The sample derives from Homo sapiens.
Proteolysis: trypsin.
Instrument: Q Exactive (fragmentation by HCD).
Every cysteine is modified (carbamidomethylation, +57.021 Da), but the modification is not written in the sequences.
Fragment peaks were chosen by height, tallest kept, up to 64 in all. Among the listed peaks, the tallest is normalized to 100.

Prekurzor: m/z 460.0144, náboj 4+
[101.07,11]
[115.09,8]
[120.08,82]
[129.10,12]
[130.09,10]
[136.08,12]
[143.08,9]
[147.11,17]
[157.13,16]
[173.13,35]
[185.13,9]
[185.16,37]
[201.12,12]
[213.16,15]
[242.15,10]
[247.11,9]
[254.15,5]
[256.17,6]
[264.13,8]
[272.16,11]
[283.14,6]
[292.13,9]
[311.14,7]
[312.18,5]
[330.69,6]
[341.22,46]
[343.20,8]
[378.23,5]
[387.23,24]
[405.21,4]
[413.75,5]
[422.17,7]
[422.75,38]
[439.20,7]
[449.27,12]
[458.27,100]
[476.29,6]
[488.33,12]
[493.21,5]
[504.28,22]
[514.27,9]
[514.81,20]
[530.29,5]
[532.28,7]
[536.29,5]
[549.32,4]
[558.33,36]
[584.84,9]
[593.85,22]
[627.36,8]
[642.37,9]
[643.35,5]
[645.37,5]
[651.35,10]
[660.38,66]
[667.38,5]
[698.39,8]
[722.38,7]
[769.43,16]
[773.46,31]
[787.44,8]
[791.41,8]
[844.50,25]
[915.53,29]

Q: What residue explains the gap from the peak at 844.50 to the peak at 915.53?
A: Peak-to-peak difference 71.03; matches alanine (A), residue mass 71.04.

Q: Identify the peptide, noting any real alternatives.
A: VIQYFASIAAIGDRGKK, high

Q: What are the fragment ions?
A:
- y9++, 458.27
- imm. F, 120.08
- y6, 660.38
- b3, 341.22
- y8++, 422.75
- a2, 185.16
- y11++, 558.33
- internal SI-CO, 173.13
- y7, 773.46
- y9, 915.53
- y8, 844.50
- y7++, 387.23
- b4, 504.28
- y12++, 593.85
- y10++, 514.81
- y1, 147.11
- internal IA-CO, 157.13
- b2, 213.16
- imm. Y, 136.08
- y1-H2O, 129.10
- y9-H2O++, 449.27
- internal SI, 201.12
- y4, 488.33
- imm. Q, 101.07
- internal ASI, 272.16
- internal IQ, 242.15
- y1-NH3, 130.09
- b5, 651.35
- internal QY, 292.13
- y12-H2O++, 584.84
- internal IA, 185.13
- internal AA, 143.08
- y6-H2O, 642.37
- internal AA-CO, 115.09
- internal QY-CO, 264.13
- b7-H2O, 791.41
- internal ASIA, 343.20
- internal YF, 311.14
- internal QYF, 439.20
- b6, 722.38
- internal YF-CO, 283.14
- y6++, 330.69
- internal IAA, 256.17
- a4, 476.29
- internal ASI-H2O, 254.15
- y6-NH3, 643.35
- y8-H2O++, 413.75
- y7-H2O++, 378.23
- y13++, 667.38
- internal IQY, 405.21
- y11-H2O++, 549.32

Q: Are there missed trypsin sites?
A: Missed after R14 and K16; count 2.

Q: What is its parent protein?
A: Myosin-6 (MYH6, P13533), residues 191 to 207.

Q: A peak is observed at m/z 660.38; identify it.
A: Assignment for m/z 660.38: y6, i.e. the last 6 residues (GDRGKK), charge 1+.